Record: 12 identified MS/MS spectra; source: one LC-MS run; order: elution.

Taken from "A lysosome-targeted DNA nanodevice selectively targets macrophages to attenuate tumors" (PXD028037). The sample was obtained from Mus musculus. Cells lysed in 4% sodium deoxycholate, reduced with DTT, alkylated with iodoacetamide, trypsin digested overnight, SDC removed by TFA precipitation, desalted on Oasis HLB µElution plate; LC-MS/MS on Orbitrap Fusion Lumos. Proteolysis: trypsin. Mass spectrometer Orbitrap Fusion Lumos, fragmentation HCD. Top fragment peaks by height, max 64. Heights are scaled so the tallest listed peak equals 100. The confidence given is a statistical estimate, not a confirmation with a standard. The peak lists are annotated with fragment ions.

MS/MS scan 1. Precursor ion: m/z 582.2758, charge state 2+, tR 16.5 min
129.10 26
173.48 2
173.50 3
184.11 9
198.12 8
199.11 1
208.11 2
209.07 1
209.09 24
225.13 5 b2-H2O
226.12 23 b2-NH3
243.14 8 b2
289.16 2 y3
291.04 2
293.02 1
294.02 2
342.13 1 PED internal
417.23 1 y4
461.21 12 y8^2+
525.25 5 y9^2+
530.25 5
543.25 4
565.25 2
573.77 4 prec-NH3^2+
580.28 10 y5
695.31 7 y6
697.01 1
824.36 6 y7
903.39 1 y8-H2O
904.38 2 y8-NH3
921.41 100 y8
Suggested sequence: NKPEDYQGGR
Reliability: near certain
Close rivals: none close
Cleavages seen: 7 of 9; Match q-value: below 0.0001; Protein match: Protein disulfide-isomerase A6 (Pdia6, Q922R8); Order taken from the database: G8-R10

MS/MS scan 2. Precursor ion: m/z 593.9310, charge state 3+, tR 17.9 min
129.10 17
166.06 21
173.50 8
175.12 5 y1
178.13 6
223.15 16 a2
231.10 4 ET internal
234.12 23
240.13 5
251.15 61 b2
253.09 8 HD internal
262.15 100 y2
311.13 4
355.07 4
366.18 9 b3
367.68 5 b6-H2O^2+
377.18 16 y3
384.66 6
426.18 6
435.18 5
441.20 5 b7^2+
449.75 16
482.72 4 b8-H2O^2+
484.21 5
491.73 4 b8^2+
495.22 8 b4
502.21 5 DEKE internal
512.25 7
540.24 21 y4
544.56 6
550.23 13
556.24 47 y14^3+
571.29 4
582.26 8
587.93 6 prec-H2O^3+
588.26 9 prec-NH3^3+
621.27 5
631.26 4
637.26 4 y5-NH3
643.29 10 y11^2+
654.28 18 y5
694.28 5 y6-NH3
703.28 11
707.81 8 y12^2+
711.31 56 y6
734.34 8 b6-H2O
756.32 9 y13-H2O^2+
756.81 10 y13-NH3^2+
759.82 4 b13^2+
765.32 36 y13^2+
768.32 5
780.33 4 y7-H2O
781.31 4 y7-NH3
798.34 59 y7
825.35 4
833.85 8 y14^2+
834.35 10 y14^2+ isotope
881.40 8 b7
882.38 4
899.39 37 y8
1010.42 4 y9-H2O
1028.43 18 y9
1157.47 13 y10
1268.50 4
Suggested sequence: LHDEKEETSGNYDSR
Reliability: near certain
Close rivals: none close
Cleavages seen: 14 of 14; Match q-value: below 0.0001; Protein match: Protein diaphanous homolog 1 (Diaph1, O08808); Order taken from the database: none

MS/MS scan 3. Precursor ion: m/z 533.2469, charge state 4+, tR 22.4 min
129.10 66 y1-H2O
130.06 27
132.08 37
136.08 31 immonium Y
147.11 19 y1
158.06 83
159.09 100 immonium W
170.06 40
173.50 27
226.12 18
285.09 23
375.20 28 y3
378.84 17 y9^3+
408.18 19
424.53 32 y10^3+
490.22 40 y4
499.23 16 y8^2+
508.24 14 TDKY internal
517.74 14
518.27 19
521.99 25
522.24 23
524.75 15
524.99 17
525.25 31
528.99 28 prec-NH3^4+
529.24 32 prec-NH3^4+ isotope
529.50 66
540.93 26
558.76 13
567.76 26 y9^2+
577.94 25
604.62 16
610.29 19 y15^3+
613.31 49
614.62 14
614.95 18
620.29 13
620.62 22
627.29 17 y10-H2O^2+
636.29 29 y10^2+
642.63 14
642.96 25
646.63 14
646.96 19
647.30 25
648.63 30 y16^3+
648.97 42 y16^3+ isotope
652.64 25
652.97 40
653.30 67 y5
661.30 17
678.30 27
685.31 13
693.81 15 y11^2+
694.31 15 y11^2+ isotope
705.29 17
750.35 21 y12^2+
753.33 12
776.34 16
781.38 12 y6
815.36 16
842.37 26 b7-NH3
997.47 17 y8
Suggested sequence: WDSNKIDHHTDKYDNNK
Reliability: near certain
Close rivals: none close
Cleavages seen: 12 of 16; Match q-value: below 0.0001; Protein match: Coagulation factor XIII A chain (F13a1, Q8BH61); Order taken from the database: S3-K5, T10-D11

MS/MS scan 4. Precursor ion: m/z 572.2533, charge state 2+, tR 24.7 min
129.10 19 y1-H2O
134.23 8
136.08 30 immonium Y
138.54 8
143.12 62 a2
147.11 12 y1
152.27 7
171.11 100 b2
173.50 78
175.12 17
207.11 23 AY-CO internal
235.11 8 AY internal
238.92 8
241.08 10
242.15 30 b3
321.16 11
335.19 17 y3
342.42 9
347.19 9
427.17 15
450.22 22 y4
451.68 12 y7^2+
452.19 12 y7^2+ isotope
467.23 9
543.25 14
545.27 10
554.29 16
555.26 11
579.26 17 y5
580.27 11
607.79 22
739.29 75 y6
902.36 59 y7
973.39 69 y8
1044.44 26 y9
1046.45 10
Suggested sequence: VAAYC[Carbamidomethyl]EDTSK
Reliability: near certain
Close rivals: none close
Cleavages seen: 8 of 9; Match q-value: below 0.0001; Protein match: All-trans retinoic acid-induced differentiation factor (Atraid, Q6PGD0); Order taken from the database: T8-S9

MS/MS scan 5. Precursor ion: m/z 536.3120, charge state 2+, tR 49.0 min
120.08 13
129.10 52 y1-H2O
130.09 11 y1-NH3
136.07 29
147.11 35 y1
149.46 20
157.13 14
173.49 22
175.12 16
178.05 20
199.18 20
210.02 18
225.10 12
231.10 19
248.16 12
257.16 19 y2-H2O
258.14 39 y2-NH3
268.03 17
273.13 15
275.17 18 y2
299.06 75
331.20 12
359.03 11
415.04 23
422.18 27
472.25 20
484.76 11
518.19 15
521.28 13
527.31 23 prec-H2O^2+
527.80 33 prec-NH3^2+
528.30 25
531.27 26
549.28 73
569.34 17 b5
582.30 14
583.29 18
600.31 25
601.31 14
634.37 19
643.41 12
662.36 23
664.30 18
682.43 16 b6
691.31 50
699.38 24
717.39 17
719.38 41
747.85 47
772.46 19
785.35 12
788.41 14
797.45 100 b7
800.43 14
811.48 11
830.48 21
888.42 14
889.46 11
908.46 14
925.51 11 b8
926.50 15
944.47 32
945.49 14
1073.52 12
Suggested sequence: GRIEIIDQK
Reliability: very likely
Close rivals: none close
Cleavages seen: 4 of 8; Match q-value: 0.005; Protein match: SLAM family member 5 (Cd84, Q18PI6); Order taken from the database: G1-I5
Probably co-isolated: RTGFSLGSTVQSHTK, 3+, precursor 535.95. Ions: y2 248.16, y4 472.25, b5 549.28, y5 600.31, b6 662.36, y6 699.38, b7 719.38, y7 800.43

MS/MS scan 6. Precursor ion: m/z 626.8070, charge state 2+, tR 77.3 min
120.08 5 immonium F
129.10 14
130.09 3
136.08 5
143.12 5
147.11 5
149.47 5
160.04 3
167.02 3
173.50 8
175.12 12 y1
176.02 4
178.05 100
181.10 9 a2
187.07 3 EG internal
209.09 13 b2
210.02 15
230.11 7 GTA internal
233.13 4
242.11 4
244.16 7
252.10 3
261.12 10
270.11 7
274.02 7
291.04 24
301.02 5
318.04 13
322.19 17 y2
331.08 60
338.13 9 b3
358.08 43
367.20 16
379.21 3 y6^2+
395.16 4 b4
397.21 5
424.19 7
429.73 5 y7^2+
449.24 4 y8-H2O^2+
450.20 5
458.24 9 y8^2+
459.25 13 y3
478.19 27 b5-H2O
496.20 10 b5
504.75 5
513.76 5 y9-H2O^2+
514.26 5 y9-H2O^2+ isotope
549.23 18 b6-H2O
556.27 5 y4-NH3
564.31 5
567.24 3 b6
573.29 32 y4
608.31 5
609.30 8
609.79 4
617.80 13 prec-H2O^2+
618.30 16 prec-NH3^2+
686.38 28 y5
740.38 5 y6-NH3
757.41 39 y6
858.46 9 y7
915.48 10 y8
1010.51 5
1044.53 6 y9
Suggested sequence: [Gln->pyro-Glu]-QPEGTALNHFR
Reliability: near certain
Close rivals: none close
Cleavages seen: 9 of 10; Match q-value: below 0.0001; Protein match: Enhancer of mRNA-decapping protein 4 (Edc4, Q3UJB9); Order taken from the database: Q1-P2

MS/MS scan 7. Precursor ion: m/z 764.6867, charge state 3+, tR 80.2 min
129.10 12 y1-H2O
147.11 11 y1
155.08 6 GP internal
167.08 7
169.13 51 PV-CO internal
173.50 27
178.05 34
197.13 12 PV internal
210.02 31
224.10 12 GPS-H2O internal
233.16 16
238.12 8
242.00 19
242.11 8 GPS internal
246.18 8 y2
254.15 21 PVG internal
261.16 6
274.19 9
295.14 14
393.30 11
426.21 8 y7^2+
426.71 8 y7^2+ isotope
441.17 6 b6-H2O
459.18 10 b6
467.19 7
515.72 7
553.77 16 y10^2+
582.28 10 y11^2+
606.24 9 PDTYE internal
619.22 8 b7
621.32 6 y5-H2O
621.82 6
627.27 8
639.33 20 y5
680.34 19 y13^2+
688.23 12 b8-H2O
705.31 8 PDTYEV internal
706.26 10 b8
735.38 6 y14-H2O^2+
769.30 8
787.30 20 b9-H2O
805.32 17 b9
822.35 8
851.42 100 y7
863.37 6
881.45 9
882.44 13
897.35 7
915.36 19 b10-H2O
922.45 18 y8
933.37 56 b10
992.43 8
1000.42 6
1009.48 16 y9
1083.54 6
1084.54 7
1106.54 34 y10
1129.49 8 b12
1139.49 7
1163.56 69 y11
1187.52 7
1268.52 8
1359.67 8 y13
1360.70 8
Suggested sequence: ASGGGEC[Carbamidomethyl]SVQPVGPSAPDTYEVK
Reliability: near certain
Close rivals: none close
Cleavages seen: 13 of 22; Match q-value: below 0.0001; Order taken from the database: A1-E6, P11-V12, P17-D18, T19-E21

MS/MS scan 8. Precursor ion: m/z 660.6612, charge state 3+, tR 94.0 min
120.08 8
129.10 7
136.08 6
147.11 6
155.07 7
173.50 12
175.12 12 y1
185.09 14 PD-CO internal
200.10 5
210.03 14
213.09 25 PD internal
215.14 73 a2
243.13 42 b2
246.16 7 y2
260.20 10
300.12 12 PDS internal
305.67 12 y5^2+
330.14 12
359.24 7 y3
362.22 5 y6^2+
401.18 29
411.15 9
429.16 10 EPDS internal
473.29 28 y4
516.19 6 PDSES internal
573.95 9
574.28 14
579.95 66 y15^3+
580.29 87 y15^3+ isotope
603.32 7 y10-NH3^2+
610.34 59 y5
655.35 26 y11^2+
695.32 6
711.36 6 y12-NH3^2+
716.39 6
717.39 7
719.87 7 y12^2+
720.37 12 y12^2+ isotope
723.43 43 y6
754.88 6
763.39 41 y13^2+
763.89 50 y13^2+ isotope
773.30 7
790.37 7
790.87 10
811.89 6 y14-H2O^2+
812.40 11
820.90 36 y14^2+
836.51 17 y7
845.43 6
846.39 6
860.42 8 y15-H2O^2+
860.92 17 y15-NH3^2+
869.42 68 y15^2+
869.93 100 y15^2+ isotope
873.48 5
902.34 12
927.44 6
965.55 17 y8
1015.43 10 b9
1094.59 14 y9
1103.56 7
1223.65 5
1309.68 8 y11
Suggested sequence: IEPDSESQEEIIHNIAR
Reliability: near certain
Close rivals: none close
Cleavages seen: 14 of 16; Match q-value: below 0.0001; Protein match: BH3-interacting domain death agonist (Bid, P70444); Order taken from the database: I1-E2, S7-Q8

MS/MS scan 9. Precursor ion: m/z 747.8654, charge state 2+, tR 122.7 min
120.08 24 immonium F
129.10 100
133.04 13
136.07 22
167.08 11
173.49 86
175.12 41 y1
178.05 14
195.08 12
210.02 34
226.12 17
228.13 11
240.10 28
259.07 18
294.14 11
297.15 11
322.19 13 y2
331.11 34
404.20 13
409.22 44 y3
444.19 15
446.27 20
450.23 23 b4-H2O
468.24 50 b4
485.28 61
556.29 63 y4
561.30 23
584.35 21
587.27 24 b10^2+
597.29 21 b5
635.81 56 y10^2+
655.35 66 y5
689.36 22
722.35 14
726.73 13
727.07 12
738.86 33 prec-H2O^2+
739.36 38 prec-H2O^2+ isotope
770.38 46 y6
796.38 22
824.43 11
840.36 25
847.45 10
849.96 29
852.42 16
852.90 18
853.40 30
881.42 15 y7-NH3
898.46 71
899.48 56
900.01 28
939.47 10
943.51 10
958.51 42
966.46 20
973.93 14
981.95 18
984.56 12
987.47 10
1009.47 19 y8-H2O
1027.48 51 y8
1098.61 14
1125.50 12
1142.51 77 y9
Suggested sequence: [Gln->pyro-Glu]-QLKDEQDVFSFR
Reliability: near certain
Close rivals: none close
Cleavages seen: 10 of 11; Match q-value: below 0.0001; Protein match: Signal transducer and activator of transcription 2 (Stat2, Q9WVL2); Order taken from the database: Q1-L2

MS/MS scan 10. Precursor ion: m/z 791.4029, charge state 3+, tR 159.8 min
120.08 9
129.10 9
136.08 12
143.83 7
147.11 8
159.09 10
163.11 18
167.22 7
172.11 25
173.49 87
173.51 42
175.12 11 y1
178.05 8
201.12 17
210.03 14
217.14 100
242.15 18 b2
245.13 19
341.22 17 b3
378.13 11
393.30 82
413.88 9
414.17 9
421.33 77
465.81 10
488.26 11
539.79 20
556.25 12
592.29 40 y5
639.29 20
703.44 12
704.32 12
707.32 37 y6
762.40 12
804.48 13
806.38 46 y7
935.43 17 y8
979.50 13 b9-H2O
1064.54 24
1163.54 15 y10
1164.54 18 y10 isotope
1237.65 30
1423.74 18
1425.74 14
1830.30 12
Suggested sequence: QLVPQC[Carbamidomethyl]GLTVIDLEVDGTC[Carbamidomethyl]VR
Reliability: very likely
Close rivals: none close
Cleavages seen: 8 of 20; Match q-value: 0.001; Protein match: Pyridoxal-dependent decarboxylase domain-containing protein 1 (Pdxdc1, Q99K01); Order taken from the database: Q1-L2, P4-I11, D12-L13, G17-V20

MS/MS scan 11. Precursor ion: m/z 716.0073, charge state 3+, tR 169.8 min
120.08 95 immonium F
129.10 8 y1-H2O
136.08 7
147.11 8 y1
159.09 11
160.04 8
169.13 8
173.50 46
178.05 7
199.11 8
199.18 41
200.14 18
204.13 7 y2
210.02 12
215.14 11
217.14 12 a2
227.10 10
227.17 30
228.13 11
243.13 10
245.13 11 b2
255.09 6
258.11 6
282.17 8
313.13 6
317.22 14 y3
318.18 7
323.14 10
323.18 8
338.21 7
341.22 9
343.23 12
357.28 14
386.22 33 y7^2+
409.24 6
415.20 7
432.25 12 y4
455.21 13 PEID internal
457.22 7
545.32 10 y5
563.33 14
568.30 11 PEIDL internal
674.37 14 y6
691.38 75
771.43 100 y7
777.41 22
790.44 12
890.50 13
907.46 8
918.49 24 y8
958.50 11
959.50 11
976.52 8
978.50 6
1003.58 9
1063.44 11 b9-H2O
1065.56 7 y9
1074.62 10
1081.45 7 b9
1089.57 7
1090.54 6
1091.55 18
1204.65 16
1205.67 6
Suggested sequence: IMQEFESDTFFPEIDLGK
Reliability: near certain
Close rivals: none close
Cleavages seen: 10 of 17; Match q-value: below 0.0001; Protein match: Dihydrofolate reductase (Dhfr, P00375); Order taken from the database: I1-M2, Q3-T9

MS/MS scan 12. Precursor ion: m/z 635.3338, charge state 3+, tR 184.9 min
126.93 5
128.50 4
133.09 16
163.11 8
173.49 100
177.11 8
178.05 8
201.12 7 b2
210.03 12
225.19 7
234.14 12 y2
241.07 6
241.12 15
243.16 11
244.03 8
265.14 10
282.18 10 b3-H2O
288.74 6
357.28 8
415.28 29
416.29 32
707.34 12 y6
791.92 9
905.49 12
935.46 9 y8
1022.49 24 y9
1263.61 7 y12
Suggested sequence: VTVPLMGAISDLC[Carbamidomethyl]EALSK
Reliability: very likely
Close rivals: none close
Cleavages seen: 6 of 17; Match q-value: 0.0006; Protein match: Ubiquitin carboxyl-terminal hydrolase 4 (Usp4, P35123); Order taken from the database: V1-T2, V3-M6, G7-I9, D11-L12, C13-L16, S17-K18